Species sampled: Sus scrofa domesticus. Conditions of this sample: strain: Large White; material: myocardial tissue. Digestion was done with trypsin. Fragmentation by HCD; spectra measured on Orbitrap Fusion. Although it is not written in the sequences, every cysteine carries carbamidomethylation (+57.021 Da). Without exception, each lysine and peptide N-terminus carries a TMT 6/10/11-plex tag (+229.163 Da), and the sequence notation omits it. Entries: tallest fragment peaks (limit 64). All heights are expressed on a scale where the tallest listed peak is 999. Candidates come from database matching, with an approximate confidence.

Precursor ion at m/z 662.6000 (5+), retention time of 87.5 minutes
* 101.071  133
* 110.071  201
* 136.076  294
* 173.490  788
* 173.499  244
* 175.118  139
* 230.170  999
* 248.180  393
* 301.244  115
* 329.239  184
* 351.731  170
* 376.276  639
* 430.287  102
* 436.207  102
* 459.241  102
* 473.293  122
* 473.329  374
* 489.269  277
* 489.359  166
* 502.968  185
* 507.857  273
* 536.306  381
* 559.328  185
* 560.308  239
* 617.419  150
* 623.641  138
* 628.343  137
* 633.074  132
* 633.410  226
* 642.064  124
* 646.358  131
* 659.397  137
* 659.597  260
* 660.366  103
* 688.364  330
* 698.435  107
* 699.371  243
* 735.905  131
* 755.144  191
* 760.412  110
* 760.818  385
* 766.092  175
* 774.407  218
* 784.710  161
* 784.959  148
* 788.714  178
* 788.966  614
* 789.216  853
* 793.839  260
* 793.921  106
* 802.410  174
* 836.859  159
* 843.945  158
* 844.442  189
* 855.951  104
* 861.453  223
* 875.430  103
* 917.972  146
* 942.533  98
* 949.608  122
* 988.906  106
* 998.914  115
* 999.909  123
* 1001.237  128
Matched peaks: 376.276 y1, 473.329 y2, 507.857 y5²⁺, 633.074 y11³⁺, 760.818 y15³⁺, 793.839 y16³⁺, 329.239 b1, 489.269 b2, 560.308 b3, 688.364 b4, 802.410 b5, 301.244 a1, 660.366 a4, 101.071 Q immonium, 230.170 cleaved tag, 633.410 y11³⁺ isotope
Interpretation: VCAQNQVGIGRPAELKDAIKPK
Reliability: near certain
Monoisotopic mass: 3307.9574 Da
Explained intensity: 33%
Bonds covered: 11 of 21
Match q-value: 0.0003
Order not shown by the fragments: G8-R11, P12-D17, A18-K20